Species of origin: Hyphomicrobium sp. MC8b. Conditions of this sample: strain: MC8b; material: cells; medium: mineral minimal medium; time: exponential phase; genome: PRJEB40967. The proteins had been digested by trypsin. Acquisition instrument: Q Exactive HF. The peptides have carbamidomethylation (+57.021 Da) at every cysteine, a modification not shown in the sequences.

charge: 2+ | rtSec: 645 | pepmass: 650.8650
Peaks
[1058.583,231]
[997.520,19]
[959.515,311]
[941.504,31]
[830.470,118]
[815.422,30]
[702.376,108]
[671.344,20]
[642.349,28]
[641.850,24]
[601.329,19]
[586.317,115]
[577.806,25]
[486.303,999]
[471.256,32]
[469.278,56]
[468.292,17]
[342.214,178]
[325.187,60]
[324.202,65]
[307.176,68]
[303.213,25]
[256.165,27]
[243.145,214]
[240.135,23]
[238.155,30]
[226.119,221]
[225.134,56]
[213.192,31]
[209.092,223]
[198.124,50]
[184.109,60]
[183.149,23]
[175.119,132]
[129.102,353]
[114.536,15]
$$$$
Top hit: NKVEKTDPLTR [0.99]
Mods: none; Formula: C55H97N17O19; Calculated monoisotopic mass: 1299.7147 Da; Matched intensity: 72%; Cleavages seen: 7 of 10; Measured neutral mass: 1299.715 Da
Labelled peaks: {"175.119": "y1+", "486.303": "y4+", "601.329": "y5+", "702.376": "y6+", "830.470": "y7+", "959.515": "y8+", "1058.583": "y9+", "243.145": "b2+", "342.214": "b3+", "471.256": "b4+", "815.422": "b7+", "468.292": "y4-H2O+", "469.278": "y4-NH3+", "941.504": "y8-H2O+", "225.134": "b2-H2O+", "226.119": "b2-NH3+", "324.202": "b3-H2O+", "325.187": "b3-NH3+", "642.349": "precursor-NH3++"}